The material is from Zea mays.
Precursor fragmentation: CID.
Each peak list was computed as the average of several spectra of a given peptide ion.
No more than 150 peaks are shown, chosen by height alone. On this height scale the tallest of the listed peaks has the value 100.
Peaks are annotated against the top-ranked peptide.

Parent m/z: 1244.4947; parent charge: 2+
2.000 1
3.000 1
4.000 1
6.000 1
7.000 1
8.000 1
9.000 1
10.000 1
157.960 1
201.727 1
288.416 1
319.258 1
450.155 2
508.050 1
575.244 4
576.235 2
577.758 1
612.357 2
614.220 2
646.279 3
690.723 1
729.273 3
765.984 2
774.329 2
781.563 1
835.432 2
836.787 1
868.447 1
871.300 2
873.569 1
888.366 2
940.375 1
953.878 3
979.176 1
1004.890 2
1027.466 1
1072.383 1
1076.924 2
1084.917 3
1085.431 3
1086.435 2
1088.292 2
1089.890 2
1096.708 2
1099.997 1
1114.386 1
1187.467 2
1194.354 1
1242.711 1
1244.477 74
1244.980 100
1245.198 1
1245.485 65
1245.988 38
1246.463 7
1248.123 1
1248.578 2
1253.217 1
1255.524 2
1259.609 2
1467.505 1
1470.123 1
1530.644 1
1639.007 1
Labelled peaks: b(5) 450.155 | y(5) 575.244 | y(6) 646.279 | y(8) 774.329 | b(10) 871.300 | y(10) 888.366 | b(13) 1072.383 | b(27)^2+ 1084.917 | b(27)^2+ isotope 1085.431 | y(27)^2+ 1187.467 | precursor^2+ 1244.477 | precursor^2+ isotope 1244.980 | precursor^2+ 2nd isotope 1245.485 | precursor^2+ 3rd isotope 1245.988 | y(18) 1530.644
Best hit: GGGDYYGGGSSGGYGGGGHGGAGAPSAWD
How sure: 0.90
Other candidates: nothing close
Mods: none | Backbone bonds with an ion: 10 of 28